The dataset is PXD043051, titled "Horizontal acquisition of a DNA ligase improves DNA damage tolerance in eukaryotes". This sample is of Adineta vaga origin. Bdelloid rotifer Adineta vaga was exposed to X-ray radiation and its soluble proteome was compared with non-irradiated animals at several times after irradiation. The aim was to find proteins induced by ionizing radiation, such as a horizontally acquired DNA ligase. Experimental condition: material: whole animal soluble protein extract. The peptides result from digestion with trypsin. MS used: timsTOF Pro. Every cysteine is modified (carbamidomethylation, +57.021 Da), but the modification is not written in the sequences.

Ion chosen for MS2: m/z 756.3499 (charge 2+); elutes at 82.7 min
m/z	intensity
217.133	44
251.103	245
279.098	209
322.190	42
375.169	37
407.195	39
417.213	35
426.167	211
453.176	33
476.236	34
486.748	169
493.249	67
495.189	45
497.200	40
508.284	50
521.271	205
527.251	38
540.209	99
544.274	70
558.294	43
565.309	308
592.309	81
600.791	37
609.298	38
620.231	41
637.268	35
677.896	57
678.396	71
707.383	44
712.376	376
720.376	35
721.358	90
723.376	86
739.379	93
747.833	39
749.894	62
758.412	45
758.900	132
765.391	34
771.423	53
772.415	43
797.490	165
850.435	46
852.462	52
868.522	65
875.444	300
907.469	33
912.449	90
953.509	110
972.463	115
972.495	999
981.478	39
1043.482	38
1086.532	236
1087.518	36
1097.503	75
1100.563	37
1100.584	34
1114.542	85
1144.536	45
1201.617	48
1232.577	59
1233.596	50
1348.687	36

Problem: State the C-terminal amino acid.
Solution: Arginine, symbol R.

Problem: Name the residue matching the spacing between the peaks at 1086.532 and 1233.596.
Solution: The step is 147.064; phenylalanine (F) has residue mass 147.068 and matches it.

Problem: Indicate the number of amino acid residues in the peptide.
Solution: Number of residues: 12.

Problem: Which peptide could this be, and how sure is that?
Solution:
1. DYFNPYFGSVFR - firm

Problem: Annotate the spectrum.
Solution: a2 (251.103); b2 (279.098); y2 (322.190); internal-NPY (375.169); b3 (426.167); y8++ (486.748); y4 (508.284); b4 (540.209); y5 (565.309); b5-NH3 (620.231); b5 (637.268); y6 (712.376); parent-NH3++ (747.833); y7 (875.444); y8 (972.495); y9 (1086.532); y10 (1233.596)